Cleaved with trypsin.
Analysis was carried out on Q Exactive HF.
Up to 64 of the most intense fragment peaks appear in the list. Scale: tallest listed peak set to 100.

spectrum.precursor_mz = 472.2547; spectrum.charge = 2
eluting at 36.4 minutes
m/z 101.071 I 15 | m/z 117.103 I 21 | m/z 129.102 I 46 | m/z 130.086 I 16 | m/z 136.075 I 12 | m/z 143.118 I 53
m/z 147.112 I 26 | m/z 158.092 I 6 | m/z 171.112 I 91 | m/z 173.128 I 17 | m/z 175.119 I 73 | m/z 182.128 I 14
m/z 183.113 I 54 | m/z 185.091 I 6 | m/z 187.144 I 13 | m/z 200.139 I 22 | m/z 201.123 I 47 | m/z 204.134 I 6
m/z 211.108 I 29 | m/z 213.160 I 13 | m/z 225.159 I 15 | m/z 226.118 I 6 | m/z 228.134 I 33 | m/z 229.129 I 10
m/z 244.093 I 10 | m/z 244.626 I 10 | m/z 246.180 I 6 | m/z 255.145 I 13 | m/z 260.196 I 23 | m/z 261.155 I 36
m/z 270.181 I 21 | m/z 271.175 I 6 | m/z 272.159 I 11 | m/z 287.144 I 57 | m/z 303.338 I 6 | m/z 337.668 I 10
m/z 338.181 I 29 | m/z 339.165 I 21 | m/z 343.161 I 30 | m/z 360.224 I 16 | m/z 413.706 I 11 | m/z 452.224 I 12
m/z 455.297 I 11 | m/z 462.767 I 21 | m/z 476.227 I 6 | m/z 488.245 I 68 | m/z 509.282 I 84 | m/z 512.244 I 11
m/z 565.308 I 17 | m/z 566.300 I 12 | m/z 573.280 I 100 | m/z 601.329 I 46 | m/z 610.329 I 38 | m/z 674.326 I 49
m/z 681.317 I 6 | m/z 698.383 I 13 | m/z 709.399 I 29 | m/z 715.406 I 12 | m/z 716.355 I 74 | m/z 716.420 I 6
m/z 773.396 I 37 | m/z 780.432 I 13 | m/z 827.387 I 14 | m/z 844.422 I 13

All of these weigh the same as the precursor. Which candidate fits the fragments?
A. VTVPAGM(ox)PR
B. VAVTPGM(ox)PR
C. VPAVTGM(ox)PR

(B)

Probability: 0.99
Labelled peaks:
mz,ion
143.118,a2
158.092,y1-NH3
171.112,b2
175.119,y1
255.145,y2-NH3
270.181,b3
272.159,internal-AVT
287.144,y5++
337.668,y6++
476.227,y4
509.282,y5-CH4SO
573.280,y5
610.329,y6-CH4SO
674.326,y6
709.399,y7-CH4SO
773.396,y7
780.432,y8-CH4SO